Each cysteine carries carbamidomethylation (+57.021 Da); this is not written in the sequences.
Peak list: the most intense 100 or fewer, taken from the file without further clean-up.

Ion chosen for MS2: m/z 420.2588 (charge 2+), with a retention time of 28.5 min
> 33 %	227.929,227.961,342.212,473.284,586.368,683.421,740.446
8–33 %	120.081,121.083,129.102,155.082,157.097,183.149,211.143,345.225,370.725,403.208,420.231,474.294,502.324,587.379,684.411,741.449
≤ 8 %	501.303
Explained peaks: 129.102: a2+, 155.082: internal GP, 157.097: b2+, 183.149: internal PL-CO, 211.143: internal PL, 342.212: y6++, 345.225: y3+, 370.725: y7++, 473.284: y4+, 586.368: y5+, 683.421: y6+, 740.446: y7+, 741.449: y7+ M+1
Interpretation: VGPLQVAR (confidence 99%)
Mods: none
Calculated monoisotopic mass: 838.5025 Da
Precursor mass error: +0.7 ppm
Intensity explained: 70%
Bonds covered: 5 of 7
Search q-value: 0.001
Residues whose order the peaks leave open: V6-R8

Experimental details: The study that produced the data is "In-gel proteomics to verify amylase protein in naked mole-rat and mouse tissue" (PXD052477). Species listed for the study: Mus musculus and Heterocephalus glaber. Cleavage enzyme: trypsin. Data were collected with HCD fragmentation on Orbitrap Exploris 480.